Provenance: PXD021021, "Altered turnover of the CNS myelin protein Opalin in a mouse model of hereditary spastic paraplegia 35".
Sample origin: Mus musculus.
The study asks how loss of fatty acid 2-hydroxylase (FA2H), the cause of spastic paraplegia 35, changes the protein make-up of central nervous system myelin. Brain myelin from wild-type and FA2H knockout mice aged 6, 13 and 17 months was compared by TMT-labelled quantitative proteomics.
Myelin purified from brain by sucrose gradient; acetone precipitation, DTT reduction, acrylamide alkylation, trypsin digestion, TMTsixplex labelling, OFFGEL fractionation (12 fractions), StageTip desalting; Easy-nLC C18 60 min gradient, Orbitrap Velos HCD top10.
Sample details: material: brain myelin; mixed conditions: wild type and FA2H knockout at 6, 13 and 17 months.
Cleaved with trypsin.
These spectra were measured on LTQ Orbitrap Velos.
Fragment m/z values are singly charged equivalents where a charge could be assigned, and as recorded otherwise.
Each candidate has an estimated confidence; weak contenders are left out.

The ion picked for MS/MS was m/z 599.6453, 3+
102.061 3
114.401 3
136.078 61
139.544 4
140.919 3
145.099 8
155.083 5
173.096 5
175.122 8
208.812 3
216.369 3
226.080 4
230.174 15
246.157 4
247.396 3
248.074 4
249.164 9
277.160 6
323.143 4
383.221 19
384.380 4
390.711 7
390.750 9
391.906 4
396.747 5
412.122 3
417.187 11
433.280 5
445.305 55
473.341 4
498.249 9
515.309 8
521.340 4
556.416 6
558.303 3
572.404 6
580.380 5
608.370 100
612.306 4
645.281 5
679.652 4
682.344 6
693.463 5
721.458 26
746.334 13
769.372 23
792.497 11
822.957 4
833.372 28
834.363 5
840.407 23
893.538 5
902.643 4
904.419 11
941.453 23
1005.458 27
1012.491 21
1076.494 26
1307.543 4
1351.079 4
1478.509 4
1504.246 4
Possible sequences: {"SK(+229.16)YLATASTM(+15.99)DHAR": "almost certain, 99%"}
Modifications: a TMT 6/10/11-plex tag on K2 and oxidation on M10 | Elemental formula: C73[13C]4H126N21[15N]O25S | Explained intensity: 82% | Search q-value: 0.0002 | Protein match: Myelin basic protein (Mbp, P04370) | Residues: 144-157 | Organism: Mus musculus | Residues the ladder does not order: S1-K2
What each peak is:
y1	175.122
y2	246.157
y3	383.221
y4	498.249
y5	645.281
y5++	323.143
y6	746.334
y7	833.372
y7++	417.187
y8	904.419
y9	1005.458
y10	1076.494
b2	445.305
b3	608.370
b4	721.458
b5	792.497
b5++	396.747
b6	893.538
y7-CH4SO	769.372
y8-CH4SO	840.407
y9-CH4SO	941.453
y10-CH4SO	1012.491
a3	580.380
a4	693.463
AT-CO internal	145.099
AT-H2O internal	155.083
AT internal	173.096
YL-CO internal	249.164
YL internal	277.160
K(+229.16)Y internal	521.340
Y immonium	136.078
whole tag	230.174